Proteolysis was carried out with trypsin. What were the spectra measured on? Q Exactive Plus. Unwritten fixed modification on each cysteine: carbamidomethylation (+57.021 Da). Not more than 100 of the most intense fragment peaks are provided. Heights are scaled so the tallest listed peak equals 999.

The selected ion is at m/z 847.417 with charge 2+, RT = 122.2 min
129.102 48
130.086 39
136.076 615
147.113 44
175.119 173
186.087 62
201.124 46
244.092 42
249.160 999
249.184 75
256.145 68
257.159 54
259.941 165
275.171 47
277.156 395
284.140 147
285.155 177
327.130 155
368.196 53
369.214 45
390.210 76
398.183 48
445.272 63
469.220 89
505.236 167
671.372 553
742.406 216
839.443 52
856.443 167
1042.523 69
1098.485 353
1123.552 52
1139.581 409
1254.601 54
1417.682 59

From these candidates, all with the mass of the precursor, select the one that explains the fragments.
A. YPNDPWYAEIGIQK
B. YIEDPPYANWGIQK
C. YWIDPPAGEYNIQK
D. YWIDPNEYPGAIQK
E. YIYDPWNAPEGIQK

E. How many b and y ions does each candidate match? 3 for A, 5 for B, 2 for C, 2 for D and 11 for E.

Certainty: 99%
Interpreted peaks: {"y(1)-H2O": 129.102, "y(1)-NH3": 130.086, "imm(Y)": 136.076, "y(1)": 147.113, "NA internal": 186.087, "a(2)": 249.160, "PW-CO internal": 256.145, "y(2)-H2O": 257.159, "y(2)": 275.171, "b(2)": 277.156, "PW internal": 284.140, "PWN internal": 398.183, "y(4)": 445.272, "PWNA internal": 469.220, "y(6)": 671.372, "y(7)": 742.406, "y(8)": 856.443, "y(9)": 1042.523, "y(10)": 1139.581, "y(11)": 1254.601, "y(12)": 1417.682}